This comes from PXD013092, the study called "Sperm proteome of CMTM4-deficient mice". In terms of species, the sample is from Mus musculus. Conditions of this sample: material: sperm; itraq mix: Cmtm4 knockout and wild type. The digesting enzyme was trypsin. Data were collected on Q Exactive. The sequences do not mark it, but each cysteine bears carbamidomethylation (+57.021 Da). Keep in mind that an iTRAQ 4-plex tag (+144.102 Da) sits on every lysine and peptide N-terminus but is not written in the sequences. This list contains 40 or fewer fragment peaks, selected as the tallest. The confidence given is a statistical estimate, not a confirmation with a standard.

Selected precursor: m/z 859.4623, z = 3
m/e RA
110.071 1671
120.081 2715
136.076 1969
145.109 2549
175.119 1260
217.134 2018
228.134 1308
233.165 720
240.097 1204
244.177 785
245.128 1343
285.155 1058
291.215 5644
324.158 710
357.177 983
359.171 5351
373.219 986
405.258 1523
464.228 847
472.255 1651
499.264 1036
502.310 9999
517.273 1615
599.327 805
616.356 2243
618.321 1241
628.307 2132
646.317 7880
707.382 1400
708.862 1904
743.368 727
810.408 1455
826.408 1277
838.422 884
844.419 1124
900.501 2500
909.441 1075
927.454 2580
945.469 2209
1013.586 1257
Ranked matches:
1. VEGSEPTTPFNLFIGNLNPNK (90%)
Molecular formula: C111[13C]6H182N28[15N]2O35; Calculated monoisotopic mass: 2575.3526 Da; Precursor mass error: +4.8 ppm; Explained intensity: 80%; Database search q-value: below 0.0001; Measured neutral mass: 2575.365 Da
Labelled peaks: {"120.081": "F immonium", "145.109": "cleaved tag", "217.134": "int PF-CO", "228.134": "int NL", "244.177": "b1", "245.128": "int PF", "285.155": "int IGN", "291.215": "y1", "359.171": "int PFN", "373.219": "b2", "405.258": "y2", "472.255": "int PFNL", "499.264": "b4-H2O", "502.310": "y3", "517.273": "b4", "599.327": "y4-NH3", "616.356": "y4", "618.321": "a5", "628.307": "b5-H2O", "646.317": "b5", "743.368": "b6", "826.408": "b7-H2O", "844.419": "b7", "900.501": "y7", "927.454": "b8-H2O", "945.469": "b8", "1013.586": "y8"}